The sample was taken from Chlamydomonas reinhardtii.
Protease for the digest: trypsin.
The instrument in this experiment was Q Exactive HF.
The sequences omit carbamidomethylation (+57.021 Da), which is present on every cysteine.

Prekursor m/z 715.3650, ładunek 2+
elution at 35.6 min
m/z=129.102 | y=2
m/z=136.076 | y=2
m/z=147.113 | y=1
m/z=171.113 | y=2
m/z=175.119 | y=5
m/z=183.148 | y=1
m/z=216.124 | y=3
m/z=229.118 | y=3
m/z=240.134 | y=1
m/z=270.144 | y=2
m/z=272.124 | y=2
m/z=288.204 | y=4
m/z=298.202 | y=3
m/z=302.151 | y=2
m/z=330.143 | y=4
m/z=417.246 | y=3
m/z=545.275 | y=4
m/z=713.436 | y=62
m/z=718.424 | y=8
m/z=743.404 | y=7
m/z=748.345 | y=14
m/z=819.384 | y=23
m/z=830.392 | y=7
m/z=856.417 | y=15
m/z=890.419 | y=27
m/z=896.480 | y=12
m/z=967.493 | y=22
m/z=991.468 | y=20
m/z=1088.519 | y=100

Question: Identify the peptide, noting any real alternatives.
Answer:
  IDIPTAASEDELR, probability 99%

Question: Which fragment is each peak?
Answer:
| m/z | ion |
|---|---|
| 175.119 | y1+ |
| 229.118 | b2+ |
| 270.144 | int(PTA) |
| 288.204 | y2+ |
| 417.246 | y3+ |
| 748.345 | y6+ |
| 819.384 | y7+ |
| 890.419 | y8+ |
| 991.468 | y9+ |
| 1088.519 | y10+ |

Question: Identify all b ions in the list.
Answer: b2.

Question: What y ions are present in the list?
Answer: y1, y2, y3, y6, y7, y8, y9 and y10.

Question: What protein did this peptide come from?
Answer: Uncharacterized protein (CHLRE_11g468300v5, A8JC30), residues 131 to 143.